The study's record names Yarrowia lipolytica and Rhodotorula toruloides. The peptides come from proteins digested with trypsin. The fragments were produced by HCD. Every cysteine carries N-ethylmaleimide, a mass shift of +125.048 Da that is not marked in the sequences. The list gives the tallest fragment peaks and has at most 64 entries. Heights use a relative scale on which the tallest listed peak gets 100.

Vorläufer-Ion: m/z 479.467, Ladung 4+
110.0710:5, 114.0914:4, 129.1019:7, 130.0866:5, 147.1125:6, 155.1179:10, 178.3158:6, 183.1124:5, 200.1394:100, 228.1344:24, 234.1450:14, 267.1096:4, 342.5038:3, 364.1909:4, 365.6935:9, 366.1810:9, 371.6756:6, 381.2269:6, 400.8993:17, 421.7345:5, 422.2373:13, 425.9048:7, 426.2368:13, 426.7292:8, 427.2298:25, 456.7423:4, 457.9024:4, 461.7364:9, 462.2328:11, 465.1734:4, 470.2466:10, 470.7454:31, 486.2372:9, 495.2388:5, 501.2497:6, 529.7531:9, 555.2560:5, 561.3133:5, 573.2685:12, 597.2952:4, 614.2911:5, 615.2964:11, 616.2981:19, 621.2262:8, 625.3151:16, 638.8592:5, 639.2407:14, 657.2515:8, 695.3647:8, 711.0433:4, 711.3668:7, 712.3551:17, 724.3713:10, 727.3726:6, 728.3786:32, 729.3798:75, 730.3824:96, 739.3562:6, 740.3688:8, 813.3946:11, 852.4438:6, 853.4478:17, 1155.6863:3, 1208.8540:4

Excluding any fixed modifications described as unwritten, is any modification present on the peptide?
Yes. To report: oxidation on M15.

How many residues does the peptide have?
It has 18 residues.

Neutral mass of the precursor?
The value is 1913.839 Da, the product of (m/z − 1.00728) and 4.

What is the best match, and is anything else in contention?
ESHESSLSSGTTSPM[Oxidation]PHK
Match probability: 0.99

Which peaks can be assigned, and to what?
110.0710: imm(H), 129.1019: y1-H2O, 130.0866: y1-NH3, 147.1125: y1, 381.2269: y3, 465.1734: b4-H2O, 486.2372: y9(2+), 529.7531: y10(2+), 561.3133: y5-CH4SO, 573.2685: y11(2+), 625.3151: y5, 639.2407: b6-H2O, 657.2515: b6, 712.3551: y6, 813.3946: y7

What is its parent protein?
RHTO0S07e01288g1_1 (RHTO0S_07e01288g, A0A061AZC5, Rhodotorula toruloides), residues 622 to 639; it is shared, with other genes numbering 1.

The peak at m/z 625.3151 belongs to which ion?
At m/z 625.3151 the ion is y5, which denotes the last 5 residues (PMPHK), charge 1+.